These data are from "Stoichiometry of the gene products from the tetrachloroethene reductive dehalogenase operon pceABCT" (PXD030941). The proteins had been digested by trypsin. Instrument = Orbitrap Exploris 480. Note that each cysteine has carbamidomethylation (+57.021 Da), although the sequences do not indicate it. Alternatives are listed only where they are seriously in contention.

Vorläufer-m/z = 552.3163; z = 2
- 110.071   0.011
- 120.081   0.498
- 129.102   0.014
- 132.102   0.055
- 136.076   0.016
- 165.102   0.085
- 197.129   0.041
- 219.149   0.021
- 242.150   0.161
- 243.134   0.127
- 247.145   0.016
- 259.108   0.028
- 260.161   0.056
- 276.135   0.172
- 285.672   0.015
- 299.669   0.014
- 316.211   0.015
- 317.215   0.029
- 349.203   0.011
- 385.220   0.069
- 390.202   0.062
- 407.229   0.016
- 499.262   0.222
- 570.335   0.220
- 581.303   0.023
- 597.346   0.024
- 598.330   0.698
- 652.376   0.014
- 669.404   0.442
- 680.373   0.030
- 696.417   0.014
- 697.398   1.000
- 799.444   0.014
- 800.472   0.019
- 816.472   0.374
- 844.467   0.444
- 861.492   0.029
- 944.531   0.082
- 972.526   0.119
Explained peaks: 120.081 [immonium F], 132.102 [y1], 219.149 [int. VF-CO], 242.150 [y2-H2O], 243.134 [y2-NH3], 247.145 [int. VF], 260.161 [y2], 276.135 [int. FQ], 299.669 [b5(2+)], 349.203 [b6(2+)], 385.220 [b3], 390.202 [y3-NH3], 407.229 [y3], 499.262 [b4], 570.335 [a5], 581.303 [b5-NH3], 598.330 [b5], 669.404 [a6], 680.373 [b6-NH3], 697.398 [b6], 816.472 [a7], 844.467 [b7], 944.531 [a8], 972.526 [b8]
Proposed peptides:
#1 RLDNVVFQL, 99%
Modified residues: none; Chemical formula: C50H82N14O14; Monoisotopic mass: 1102.6135 Da; Precursor error: +4.1 ppm; Matched intensity: 93%; Bonds covered: 6 of 8; Measured neutral mass: 1102.618 Da; Termini: one end was not made by the enzyme; Residues whose order the peaks leave open: R1-D3